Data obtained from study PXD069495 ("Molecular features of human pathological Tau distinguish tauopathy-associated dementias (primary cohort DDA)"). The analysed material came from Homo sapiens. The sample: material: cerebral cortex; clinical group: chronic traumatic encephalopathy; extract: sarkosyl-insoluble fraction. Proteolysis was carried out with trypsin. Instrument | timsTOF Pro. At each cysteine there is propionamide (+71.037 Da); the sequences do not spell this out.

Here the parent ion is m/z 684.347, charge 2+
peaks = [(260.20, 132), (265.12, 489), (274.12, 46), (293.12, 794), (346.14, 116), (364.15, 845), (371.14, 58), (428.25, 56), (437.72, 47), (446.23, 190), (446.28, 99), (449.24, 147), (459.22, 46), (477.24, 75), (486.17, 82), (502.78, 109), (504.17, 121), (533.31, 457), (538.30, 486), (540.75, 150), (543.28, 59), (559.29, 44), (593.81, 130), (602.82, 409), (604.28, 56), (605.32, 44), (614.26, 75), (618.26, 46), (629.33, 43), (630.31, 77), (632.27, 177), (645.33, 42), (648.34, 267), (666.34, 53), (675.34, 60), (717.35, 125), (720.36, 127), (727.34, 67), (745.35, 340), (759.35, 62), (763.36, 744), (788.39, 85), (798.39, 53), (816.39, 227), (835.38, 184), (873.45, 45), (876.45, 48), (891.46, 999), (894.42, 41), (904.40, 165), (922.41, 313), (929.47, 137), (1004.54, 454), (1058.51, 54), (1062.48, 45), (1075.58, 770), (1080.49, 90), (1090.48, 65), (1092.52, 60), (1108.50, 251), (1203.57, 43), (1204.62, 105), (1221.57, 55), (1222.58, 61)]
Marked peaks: 260.20 (y(2) +LK) | 446.28 (y(3) +W) | 533.31 (y(4) +S) | 648.34 (y(5) +D) | 763.36 (y(6) +D) | 891.46 (y(7) +K) | 446.23 (y(7)^2) | 1004.54 (y(8) +L) | 502.78 (y(8)^2) | 1075.58 (y(9) +A) | 538.30 (y(9)^2) | 1204.62 (y(10) +E) | 602.82 (y(10)^2) | 293.12 (b(2) +YE) | 364.15 (b(3) +A) | 477.24 (b(4) +L) | 605.32 (b(5) +K) | 720.36 (b(6) +D) | 835.38 (b(7) +D) | 922.41 (b(8) +S) | 1108.50 (b(9) +W) | 1221.57 (b(10) +L) | 745.35 (y(6)-H2O) | 873.45 (y(7)-H2O) | 437.72 (y(7)-NH3^2) | 593.81 (y(10)-H2O^2) | 346.14 (b(3)-H2O) | 459.22 (b(4)-H2O) | 904.40 (b(8)-H2O) | 1090.48 (b(9)-H2O) | 1203.57 (b(10)-H2O) | 265.12 (a(2)) | 449.24 (a(4)) | 894.42 (a(8)) | 1080.49 (a(9)) | 675.34 (prec-H2O^2) | 274.12 (int. SW) | 428.25 (int. ALKD) | 504.17 (int. DDSW) | 1222.58 (b(10) M+1)
Call: YEALKDDSWLK
Conf.: 99%
PTMs: none | Calculated mass: 1366.6769 Da | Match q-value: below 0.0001 | Protein: Malate dehydrogenase, cytoplasmic (MDH1, P40925) | Residues: 210-220 | Protein's organism: Homo sapiens | Observed mass: 1366.679 Da | Peptide ends: one end was not made by the enzyme | Residues whose order the peaks leave open: none